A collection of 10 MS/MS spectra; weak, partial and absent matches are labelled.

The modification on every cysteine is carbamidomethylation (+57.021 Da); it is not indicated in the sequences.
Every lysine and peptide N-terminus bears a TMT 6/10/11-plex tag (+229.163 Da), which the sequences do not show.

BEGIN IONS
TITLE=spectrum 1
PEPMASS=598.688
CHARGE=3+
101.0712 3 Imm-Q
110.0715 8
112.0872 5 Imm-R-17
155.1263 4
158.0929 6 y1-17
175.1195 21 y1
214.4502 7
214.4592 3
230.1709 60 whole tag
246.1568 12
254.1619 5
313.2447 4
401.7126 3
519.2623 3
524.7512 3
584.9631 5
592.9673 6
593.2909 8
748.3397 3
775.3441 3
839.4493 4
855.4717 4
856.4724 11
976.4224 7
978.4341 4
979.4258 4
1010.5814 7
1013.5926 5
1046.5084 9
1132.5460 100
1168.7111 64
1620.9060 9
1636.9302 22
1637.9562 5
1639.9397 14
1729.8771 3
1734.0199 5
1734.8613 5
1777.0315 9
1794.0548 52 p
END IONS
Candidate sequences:
#1 QMKEEGTKR (60%)

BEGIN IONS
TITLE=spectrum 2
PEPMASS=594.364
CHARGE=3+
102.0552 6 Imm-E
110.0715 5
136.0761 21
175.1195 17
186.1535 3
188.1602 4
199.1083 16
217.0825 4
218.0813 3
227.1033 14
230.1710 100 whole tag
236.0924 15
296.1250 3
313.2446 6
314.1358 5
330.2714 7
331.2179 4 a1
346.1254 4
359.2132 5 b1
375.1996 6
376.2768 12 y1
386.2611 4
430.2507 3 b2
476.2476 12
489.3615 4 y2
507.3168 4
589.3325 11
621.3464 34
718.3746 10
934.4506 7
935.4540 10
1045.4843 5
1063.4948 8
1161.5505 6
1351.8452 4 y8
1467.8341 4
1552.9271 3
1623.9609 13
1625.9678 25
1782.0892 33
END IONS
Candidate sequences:
#1 EAFATKGELK (90%)
Formula: C73[13C]12H140N15[15N]3O22 | Intensity explained: 30% | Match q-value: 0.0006 | Protein match: Zinc finger protein 579 (ZNF579, Q8NAF0)

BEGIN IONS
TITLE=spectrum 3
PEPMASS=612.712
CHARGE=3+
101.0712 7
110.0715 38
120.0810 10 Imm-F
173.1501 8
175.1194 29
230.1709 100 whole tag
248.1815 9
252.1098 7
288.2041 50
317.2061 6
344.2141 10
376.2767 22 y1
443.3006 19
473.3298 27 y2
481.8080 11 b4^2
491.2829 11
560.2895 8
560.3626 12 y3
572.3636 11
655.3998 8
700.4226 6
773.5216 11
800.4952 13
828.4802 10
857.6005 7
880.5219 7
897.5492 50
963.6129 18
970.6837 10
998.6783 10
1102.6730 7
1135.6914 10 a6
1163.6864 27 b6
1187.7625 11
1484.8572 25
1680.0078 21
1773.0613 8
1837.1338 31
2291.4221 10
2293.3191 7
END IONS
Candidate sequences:
#1 FKIDSNISPK (99%)
Formula: C76[13C]12H145N16[15N]3O22 | Intensity explained: 31% | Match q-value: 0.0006 | Protein match: ESF1 homolog (ESF1, Q9H501)

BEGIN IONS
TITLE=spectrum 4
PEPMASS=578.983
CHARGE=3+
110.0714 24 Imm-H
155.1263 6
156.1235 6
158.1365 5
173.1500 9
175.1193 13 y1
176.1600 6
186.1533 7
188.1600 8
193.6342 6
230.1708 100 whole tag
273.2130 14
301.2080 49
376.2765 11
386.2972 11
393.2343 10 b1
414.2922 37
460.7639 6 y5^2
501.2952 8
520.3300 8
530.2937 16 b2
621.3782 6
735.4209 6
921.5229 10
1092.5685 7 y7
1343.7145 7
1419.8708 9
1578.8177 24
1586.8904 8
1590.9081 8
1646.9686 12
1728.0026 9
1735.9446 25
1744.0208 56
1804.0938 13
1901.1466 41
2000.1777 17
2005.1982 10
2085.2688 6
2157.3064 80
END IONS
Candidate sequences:
#1 YHIGDEVKCR (90%)
Formula: C70[13C]8H125N19[15N]2O21S | Intensity explained: 25% | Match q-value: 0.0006 | Protein match: Protein RRP5 homolog (PDCD11, Q14690)

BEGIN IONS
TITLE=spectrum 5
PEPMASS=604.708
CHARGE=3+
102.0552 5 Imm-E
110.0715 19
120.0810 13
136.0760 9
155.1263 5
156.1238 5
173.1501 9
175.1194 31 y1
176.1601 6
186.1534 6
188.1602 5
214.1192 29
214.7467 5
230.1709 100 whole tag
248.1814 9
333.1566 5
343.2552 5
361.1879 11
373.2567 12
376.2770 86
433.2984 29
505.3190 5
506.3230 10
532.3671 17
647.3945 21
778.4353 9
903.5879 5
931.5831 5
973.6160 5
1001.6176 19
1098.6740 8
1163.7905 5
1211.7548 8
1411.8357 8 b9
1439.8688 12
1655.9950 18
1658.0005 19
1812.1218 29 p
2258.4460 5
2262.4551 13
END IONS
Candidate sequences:
#1 GNLPKESVQILR (60%)
#2 NKTGAAPIIDVVR (15%)

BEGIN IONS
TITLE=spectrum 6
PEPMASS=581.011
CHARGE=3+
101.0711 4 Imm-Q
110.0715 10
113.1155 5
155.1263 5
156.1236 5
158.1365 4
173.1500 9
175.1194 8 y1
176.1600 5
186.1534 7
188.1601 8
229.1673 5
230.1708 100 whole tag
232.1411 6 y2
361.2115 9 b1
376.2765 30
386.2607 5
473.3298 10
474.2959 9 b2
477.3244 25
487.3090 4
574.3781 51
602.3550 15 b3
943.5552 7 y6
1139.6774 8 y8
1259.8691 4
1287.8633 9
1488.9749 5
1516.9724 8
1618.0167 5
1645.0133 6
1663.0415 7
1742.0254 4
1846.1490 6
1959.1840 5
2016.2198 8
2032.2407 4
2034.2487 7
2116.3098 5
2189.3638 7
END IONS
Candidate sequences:
#1 MLQPVPKQEGR (90%)
Formula: C71[13C]8H135N19[15N]2O20S | Intensity explained: 38% | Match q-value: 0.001 | Protein match: Helicase SRCAP (SRCAP, Q6ZRS2)

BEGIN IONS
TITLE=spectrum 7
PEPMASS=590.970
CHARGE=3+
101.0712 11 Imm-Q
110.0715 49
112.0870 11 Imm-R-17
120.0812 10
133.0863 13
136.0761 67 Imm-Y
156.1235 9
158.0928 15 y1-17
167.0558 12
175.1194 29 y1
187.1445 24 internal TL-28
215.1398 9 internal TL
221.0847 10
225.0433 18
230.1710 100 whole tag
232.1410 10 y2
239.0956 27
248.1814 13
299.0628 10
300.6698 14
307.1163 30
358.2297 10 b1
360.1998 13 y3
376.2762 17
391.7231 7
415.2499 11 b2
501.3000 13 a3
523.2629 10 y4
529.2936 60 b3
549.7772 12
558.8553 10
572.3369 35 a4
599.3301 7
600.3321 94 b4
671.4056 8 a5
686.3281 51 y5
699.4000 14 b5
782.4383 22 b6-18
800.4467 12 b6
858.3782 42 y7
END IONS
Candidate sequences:
#1 QGNAVTLGDYYQGR (99%)
Formula: C74[13C]4H120N21[15N]O25 | Intensity explained: 72% | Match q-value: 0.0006 | Protein match: Lipolysis-stimulated lipoprotein receptor (LSR, Q86X29)

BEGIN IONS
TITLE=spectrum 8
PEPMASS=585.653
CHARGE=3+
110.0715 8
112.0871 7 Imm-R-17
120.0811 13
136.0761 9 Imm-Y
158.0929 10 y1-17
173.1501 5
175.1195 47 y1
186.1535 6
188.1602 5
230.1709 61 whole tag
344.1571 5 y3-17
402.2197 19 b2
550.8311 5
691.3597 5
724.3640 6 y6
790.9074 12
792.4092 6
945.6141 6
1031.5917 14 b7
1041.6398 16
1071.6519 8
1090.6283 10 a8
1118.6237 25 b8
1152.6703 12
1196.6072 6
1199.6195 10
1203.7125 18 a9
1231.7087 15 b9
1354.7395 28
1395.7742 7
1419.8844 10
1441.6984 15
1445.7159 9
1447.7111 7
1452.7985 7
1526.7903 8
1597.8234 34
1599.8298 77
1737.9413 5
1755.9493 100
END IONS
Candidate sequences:
#1 GDGTGGKSIYGER (90%)
Formula: C69[13C]8H125N19[15N]2O25 | Intensity explained: 36% | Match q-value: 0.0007 | Protein match: Peptidyl-prolyl cis-trans isomerase B (PPIB, P23284)

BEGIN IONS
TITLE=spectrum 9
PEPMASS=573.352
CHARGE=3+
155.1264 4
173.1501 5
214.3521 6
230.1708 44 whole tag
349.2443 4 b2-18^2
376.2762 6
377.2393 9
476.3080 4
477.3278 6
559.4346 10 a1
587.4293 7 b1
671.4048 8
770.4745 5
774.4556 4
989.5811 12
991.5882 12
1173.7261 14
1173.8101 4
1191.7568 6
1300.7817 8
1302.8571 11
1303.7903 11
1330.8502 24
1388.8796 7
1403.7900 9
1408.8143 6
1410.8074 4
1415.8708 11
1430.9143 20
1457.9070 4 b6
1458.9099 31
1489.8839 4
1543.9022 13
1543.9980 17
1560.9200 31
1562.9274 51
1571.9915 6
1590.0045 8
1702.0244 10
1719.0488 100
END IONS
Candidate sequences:
#1 KQQKEQLE (90%)
Formula: C67[13C]12H135N16[15N]3O22 | Intensity explained: 13% | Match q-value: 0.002 | Protein match: Ubiquitin conjugation factor E4 A (UBE4A, Q14139)

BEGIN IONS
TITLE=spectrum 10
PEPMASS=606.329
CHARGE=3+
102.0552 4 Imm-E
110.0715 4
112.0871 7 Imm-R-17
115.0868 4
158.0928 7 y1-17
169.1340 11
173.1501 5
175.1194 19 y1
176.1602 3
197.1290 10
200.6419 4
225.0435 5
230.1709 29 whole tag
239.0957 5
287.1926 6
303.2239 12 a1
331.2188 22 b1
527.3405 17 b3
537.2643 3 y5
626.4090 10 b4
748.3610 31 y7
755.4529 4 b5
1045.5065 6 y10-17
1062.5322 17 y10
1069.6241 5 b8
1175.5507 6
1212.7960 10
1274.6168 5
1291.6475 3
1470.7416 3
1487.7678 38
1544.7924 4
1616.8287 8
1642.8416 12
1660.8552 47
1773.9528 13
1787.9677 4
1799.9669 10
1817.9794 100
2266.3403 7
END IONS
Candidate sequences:
#1 TPVVESARPNSTSSR (99%)
Formula: C72[13C]4H130N23[15N]O27 | Intensity explained: 37% | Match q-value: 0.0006 | Protein match: Autism susceptibility gene 2 protein (AUTS2, Q8WXX7)

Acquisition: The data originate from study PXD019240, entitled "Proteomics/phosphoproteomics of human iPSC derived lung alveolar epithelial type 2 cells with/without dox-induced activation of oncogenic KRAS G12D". The biological source of the sample is Homo sapiens. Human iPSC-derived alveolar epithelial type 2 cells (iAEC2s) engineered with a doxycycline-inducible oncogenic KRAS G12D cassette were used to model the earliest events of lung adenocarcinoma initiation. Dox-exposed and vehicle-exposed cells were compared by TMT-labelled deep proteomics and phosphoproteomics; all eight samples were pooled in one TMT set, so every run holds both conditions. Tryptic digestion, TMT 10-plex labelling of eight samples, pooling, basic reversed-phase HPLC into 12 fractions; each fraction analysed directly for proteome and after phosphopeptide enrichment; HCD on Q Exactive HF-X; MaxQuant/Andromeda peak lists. Proteolysis was carried out with trypsin. Instrument of acquisition: Q Exactive HF-X. Fragments with a clear isotope pattern were recalculated as singly charged ions.